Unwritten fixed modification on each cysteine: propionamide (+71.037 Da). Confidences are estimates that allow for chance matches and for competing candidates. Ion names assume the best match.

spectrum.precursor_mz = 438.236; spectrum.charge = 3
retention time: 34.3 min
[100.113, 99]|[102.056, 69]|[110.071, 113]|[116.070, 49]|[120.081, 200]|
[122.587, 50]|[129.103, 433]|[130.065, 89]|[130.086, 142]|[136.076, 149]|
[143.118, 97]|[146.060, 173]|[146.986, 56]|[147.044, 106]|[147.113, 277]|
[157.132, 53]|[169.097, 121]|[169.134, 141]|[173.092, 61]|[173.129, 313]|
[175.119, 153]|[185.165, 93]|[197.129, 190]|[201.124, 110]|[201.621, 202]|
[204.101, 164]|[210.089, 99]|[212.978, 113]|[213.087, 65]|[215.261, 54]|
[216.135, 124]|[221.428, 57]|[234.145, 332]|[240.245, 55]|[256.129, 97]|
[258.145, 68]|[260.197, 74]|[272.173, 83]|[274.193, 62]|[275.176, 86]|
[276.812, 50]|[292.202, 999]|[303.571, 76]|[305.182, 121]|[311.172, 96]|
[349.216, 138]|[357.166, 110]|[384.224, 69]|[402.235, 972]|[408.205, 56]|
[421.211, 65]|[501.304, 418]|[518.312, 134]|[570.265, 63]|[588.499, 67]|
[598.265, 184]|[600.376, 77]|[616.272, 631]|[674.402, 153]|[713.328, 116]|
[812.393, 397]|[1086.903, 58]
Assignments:
402.235  y4
616.272  b5
129.103  y1-H2O
501.304  y5
812.393  b7
234.145  y2
147.113  y1
201.621  y4^2
197.129  internal PV
598.265  b5-H2O
130.086  y1-NH3
169.134  internal PV-CO
349.216  y7^2
216.135  y2-H2O
169.097  internal PA
305.182  y3
713.328  b6
357.166  b6^2
256.129  internal PAS
600.376  y6
102.056  immonium E
384.224  y4-H2O
258.145  b2
213.087  internal DP
Best hit: KEGWDPVVPASK
ID confidence: 0.99
Runners-up: -
Molecular formula: C60H93N15O18
Theoretical neutral mass: 1311.6823 Da
Matched intensity: 54%
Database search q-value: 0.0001
Taxon: Bos taurus

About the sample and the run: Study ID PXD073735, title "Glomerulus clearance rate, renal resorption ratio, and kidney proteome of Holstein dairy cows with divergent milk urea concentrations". The sample was taken from Bos taurus. Recorded for this sample: strain: German Holstein; material: kidney cortex and medulla; medium: total mixed ration, 15% crude protein. Digest: trypsin. Mass spectrometer used: Q Exactive HF.